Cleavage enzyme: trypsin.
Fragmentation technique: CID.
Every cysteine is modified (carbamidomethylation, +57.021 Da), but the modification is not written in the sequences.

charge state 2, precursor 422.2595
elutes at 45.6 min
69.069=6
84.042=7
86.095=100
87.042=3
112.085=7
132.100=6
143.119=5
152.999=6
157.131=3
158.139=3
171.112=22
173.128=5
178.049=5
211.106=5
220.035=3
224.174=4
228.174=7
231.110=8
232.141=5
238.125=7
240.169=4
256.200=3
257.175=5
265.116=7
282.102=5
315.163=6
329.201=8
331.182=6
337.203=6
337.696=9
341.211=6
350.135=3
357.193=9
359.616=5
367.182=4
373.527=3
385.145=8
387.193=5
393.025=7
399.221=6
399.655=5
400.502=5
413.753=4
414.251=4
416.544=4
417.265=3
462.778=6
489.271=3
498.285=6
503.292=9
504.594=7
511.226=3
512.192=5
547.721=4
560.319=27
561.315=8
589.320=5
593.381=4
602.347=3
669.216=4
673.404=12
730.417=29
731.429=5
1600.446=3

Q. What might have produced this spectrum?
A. IGIGSALGR - confident, 99%

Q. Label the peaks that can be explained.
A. {"y2": 232.141, "y5": 503.292, "y6": 560.319, "y7": 673.404, "y7^2+": 337.203, "y8": 730.417, "b2": 171.112, "a2": 143.119, "a3": 256.200, "imm(L/I)": 86.095}

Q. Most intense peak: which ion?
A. The m/z 86.095 peak is imm(L/I), meaning the immonium ion of leucine or isoleucine.

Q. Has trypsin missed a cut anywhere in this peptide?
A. Zero missed sites.